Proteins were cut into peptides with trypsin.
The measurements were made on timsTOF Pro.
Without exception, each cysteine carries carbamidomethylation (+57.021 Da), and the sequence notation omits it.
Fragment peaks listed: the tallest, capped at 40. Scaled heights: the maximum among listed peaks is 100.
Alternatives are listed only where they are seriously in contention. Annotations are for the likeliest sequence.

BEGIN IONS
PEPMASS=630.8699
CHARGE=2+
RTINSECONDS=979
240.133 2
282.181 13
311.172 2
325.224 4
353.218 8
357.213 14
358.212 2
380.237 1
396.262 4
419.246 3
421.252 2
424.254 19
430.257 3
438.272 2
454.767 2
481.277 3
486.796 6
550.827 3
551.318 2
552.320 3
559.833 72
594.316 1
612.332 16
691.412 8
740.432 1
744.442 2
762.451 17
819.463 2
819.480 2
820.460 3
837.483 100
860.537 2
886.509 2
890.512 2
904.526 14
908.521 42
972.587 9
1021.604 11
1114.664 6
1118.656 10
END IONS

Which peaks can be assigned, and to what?
240.133 b3+, 282.181 int(APL), 325.224 a4+, 353.218 b4+, 357.213 y3+, 396.262 a5+, 419.246 y8++, 424.254 b5+, 454.767 y9++, 481.277 int(PKPGT), 550.827 y11-H2O++, 551.318 y11-NH3++, 559.833 y11++, 612.332 y6+, 740.432 y7+, 819.480 y8-H2O+, 820.460 y8-NH3+, 837.483 y8+, 886.509 b10-H2O+, 890.512 y9-H2O+, 904.526 b10+, 908.521 y9+, 1021.604 y10+, 1114.664 b12+, 1118.656 y11+

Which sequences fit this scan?
1. AAPLAPKPGTPLQ, probability 99%

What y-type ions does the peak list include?
y3, y6, y7, y8, y9, y10 and y11.

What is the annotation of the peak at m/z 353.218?
For m/z 353.218, the assignment is b4+: the first 4 residues (AAPL), charge 1+.